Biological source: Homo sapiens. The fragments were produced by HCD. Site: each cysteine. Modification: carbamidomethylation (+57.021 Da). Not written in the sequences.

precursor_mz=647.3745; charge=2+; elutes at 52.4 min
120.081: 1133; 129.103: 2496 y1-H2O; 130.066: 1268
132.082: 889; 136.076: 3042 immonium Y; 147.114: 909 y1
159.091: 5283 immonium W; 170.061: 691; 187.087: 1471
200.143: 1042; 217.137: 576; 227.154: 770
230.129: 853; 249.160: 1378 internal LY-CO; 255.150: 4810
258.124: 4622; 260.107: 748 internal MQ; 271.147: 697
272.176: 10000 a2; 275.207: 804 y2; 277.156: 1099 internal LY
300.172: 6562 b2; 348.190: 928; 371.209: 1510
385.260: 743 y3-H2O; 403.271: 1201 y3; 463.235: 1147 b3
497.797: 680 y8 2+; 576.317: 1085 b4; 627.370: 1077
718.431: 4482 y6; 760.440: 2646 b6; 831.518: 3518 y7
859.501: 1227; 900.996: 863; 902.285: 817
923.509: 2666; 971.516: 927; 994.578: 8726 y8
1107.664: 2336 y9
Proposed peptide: WLYLALMQKK
How sure: confident, 99%
Alternatives: none
Formula: C63H100N14O13S
Theoretical neutral mass: 1292.7315 Da
Precursor error: +2.3 ppm
Explained intensity: 67%
Backbone bonds with an ion: 8 of 9
Protein match: RUN and FYVE domain-containing protein 1 (RUFY1, Q96T51)
Location: 210-219
Taxon: Homo sapiens
Observed mass: 1292.734 Da
Order not shown by the fragments: A5-L6